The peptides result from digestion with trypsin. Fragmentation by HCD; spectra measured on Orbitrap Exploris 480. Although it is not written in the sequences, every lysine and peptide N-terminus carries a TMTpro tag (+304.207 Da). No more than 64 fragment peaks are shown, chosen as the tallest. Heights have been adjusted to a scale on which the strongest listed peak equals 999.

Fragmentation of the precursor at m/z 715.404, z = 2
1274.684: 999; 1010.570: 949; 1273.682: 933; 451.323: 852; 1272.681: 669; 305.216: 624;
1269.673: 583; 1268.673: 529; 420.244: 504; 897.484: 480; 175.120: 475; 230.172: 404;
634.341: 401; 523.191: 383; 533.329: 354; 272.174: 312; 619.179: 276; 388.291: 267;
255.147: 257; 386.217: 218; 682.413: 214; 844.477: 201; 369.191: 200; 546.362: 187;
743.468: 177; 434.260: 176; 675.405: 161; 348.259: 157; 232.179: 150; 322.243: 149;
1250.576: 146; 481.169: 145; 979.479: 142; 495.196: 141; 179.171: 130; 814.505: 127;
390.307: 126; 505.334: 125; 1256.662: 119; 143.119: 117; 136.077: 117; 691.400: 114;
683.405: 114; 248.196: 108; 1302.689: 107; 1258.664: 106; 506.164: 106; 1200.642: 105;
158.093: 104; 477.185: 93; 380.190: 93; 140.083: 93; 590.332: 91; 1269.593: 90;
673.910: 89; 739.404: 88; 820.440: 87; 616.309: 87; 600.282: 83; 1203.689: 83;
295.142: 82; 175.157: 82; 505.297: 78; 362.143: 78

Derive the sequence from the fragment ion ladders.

The precursor's neutral mass is 1428.793 Da, given m/z 715.404 and charge 2+.

We read the y series from the C-terminus, starting from water plus a proton (19.018):
y1 175.120: +156.102 = R
y2 272.174: +97.054 = P
y3 386.217: +114.043 = N
y5 616.309: +230.092 = possibly E + T, or M + V
y 897.484: +281.175 = a gap that this step does not resolve
y 1010.570: +113.086 = L/I
From: last y ion; to: whole peptide (MH+); difference: 419.23 = D with the terminal +304.21

b ions read from the N-terminal end; the starting point is a proton (1.007):
b1 420.244: +419.237 = D with the terminal +304.21
b2 533.329: +113.085 = L/I
b4 743.468: +210.139 = possibly L/I + P
b5 814.505: +71.037 = A

So far the sequence reads DL[210.139 Da]A[230.092 Da]NPR, with masses in place of the unread parts. L = Leu or Ile.

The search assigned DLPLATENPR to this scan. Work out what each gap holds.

PL accounts for the 210.139 gap (calc. 210.137).
TE accounts for the 230.092 gap (calc. 230.090).
Its calculated mass is 1428.790 Da, and the precursor gives 1428.793.

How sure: highly likely, 90%
Annotation: 158.09 is y1-NH3, 175.12 is y1, 255.15 is y2-NH3, 272.17 is y2, 305.22 is intact tag, 369.19 is y3-NH3, 386.22 is y3, 420.24 is b1, 505.33 is a2, 533.33 is b2, 616.31 is y5, 743.47 is b4, 814.51 is b5, 897.48 is y8, 1010.57 is y9